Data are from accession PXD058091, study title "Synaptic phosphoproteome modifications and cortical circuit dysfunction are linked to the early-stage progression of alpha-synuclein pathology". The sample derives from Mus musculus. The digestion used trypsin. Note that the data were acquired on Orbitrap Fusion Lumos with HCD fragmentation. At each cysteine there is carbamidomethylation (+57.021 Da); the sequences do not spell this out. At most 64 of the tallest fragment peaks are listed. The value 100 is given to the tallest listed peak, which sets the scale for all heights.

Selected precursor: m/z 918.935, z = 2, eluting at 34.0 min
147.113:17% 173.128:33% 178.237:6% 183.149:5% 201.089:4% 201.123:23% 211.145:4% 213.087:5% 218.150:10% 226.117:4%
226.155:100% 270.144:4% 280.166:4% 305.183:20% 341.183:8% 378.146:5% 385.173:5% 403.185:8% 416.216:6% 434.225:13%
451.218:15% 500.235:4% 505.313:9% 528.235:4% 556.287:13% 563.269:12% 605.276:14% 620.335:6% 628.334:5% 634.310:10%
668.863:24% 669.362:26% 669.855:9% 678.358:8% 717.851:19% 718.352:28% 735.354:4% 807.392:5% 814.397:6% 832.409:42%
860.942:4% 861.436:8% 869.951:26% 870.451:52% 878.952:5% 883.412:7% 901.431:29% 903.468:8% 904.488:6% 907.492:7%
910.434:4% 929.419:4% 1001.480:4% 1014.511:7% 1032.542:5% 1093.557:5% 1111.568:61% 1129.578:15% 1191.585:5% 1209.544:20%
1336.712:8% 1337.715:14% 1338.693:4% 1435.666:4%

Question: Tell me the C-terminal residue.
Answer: Lysine [K].

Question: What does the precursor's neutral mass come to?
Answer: Neutral mass: 1835.855 Da; formula: (m/z − 1.00728) × 2.

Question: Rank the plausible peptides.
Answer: SLSDPKPLS(+79.97)PTAEESAK (prob. 99%)

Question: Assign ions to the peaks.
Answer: 147.113 is y1; 173.128 is a2; 183.149 is int. PL-CO; 201.089 is int. AE; 201.123 is b2; 211.145 is int. PL; 213.087 is int. DP; 218.150 is y2; 226.155 is int. PK; 270.144 is b3-H2O; 305.183 is y3; 341.183 is int. DPK; 378.146 is int. PLS(+79.97); 385.173 is b4-H2O; 403.185 is b4; 416.216 is y4-H2O; 434.225 is y4; 451.218 is y9-H3PO4++; 500.235 is b5; 528.235 is int. PTAEE; 556.287 is y11-H3PO4++; 563.269 is y5; 605.276 is y11++; 620.335 is y12-H3PO4++; 628.334 is b6; 634.310 is y6; 668.863 is y13-H3PO4++; 669.362 is y13-H3PO4++ isotope; 717.851 is y13++; 718.352 is y13++ isotope; 735.354 is y7; 814.397 is y8-H2O; 832.409 is y8; 869.951 is precursor-H3PO4++; 870.451 is precursor-H3PO4++ isotope; 901.431 is y9-H3PO4; 907.492 is b9-H3PO4; 910.434 is precursor-NH3++; 1014.511 is y10-H3PO4; 1111.568 is y11-H3PO4; 1209.544 is y11; 1336.712 is y13-H3PO4